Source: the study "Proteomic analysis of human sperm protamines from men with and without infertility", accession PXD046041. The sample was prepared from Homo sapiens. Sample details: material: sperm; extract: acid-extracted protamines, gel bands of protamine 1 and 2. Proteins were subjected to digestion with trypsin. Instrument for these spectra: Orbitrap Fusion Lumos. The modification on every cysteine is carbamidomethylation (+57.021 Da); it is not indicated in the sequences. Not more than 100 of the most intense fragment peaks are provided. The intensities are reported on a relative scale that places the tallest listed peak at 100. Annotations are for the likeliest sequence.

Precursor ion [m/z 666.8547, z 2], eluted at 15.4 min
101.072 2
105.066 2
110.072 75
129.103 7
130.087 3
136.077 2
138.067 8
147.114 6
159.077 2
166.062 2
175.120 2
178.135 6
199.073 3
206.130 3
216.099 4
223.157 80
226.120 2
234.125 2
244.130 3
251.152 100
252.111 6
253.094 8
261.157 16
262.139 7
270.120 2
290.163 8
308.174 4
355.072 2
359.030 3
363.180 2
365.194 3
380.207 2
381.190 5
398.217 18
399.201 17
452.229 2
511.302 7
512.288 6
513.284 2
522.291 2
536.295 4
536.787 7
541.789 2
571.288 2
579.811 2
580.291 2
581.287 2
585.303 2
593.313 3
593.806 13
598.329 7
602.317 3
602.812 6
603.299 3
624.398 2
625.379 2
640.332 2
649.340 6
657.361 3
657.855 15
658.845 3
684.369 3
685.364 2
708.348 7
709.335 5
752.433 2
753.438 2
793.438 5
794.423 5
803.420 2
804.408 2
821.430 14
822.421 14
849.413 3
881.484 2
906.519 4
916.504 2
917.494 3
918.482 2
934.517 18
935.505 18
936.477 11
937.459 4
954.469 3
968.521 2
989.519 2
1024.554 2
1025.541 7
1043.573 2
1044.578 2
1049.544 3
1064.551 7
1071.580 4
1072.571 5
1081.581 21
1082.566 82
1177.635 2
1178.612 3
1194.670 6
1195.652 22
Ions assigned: 147.114: y1 +K, 262.139: y2 +N[+0.9840], 399.201: y3 +H, 512.288: y4 +L, 625.379: y5 +L, 753.438: y6 +Q, 881.484: y7 +Q, 968.521: y8 +S, 1025.541: y9 +G, 513.284: y9^2, 1082.566: y10 +G, 541.789: y10^2, 1195.652: y11 +L, 598.329: y11^2, 251.152: b2 +HL, 308.174: b3 +G, 365.194: b4 +G, 452.229: b5 +S, 580.291: b6 +Q, 708.348: b7 +Q, 821.430: b8 +L, 934.517: b9 +L, 1071.580: b10 +H, 536.295: b10^2, 593.806: b11^2 +N[+0.9840], 129.103: y1-18, 130.087: y1-17, 244.130: y2-18, 381.190: y3-18, 1064.551: y10-18, 1177.635: y11-18, 1178.612: y11-17, 290.163: b3-18, 803.420: b8-18, 804.408: b8-17, 916.504: b9-18, 917.494: b9-17, 223.157: a2, 793.438: a8, 906.519: a9, 657.855: p-18^2, 216.099: internal-SQ, 253.094: internal-HN[+0.9840], 101.072: imm(Q), 110.072: imm(H)
Ranking: {"HLGGSQQLLHN[+0.9840]K": 0.65, "HLGGSQQ[+0.9840]LLHNK": 0.25}
Protein: Semenogelin-1 (SEMG1, P04279)
Protein positions: 99-110
Organism: Homo sapiens